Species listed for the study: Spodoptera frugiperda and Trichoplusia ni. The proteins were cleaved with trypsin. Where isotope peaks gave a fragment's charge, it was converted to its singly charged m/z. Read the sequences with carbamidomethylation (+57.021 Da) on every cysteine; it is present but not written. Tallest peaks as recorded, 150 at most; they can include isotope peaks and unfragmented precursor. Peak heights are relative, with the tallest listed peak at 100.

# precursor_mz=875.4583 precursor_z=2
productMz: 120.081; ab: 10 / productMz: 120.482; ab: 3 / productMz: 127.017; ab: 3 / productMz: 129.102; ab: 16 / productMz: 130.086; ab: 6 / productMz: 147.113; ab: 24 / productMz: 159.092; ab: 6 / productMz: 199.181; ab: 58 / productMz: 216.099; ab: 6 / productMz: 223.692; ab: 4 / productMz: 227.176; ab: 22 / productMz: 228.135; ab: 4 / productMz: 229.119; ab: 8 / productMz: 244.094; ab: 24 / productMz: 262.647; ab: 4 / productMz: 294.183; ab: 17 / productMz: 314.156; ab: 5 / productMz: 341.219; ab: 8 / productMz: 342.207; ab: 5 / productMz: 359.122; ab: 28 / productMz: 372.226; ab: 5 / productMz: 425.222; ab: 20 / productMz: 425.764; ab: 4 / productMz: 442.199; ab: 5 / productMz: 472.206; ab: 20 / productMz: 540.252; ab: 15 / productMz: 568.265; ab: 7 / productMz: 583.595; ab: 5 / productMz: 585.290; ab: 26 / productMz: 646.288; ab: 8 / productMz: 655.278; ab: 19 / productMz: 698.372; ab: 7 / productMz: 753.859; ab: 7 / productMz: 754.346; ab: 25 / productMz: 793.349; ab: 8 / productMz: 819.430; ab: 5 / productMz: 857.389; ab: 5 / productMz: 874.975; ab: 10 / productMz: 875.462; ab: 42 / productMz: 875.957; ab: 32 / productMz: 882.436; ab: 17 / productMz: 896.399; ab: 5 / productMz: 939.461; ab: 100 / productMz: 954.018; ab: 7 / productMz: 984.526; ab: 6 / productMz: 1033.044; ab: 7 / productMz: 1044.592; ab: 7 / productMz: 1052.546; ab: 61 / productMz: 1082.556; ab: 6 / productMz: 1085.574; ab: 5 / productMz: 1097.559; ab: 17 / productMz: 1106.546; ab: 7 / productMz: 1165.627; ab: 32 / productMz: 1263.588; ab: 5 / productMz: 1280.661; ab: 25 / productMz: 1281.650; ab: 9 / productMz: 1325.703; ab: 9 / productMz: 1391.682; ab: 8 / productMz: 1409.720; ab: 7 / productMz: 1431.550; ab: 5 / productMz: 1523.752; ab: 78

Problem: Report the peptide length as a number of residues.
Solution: It contains 15 residues.

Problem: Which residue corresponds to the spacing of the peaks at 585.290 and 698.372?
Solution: Subtraction gives 113.082, which matches the residue mass of leucine or isoleucine (L/I) (113.084).

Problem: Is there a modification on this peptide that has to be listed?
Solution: Nope.

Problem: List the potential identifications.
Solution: LINEDLLGKVDDMFK
Chance of being right: 99%
Not ruled out: nothing close

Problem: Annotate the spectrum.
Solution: y_1 = 147.113, y_2 = 294.183, y_3 = 425.222, y_4 = 540.252, y_5 = 655.278, y_6 = 754.346, y_7 = 882.436, y_8 = 939.461, y_9 = 1052.546, y_10 = 1165.627, y_11 = 1280.661, y_12 = 1409.720, y_13 = 1523.752, b_2 = 227.176, b_3 = 341.219, b_5 = 585.290, b_6 = 698.372, b_12 = 1325.703, y_1-H2O = 129.102, y_1-NH3 = 130.086, y_12-H2O = 1391.682, y_13-NH3++ = 753.859, b_5-NH3 = 568.265, a_2 = 199.181, precursor++ = 875.462, internal NE-CO = 216.099, internal IN = 228.135, internal DL = 229.119, internal NE = 244.094, internal NED = 359.122, internal INED = 472.206, imm. F = 120.081, precursor++ 13C = 875.957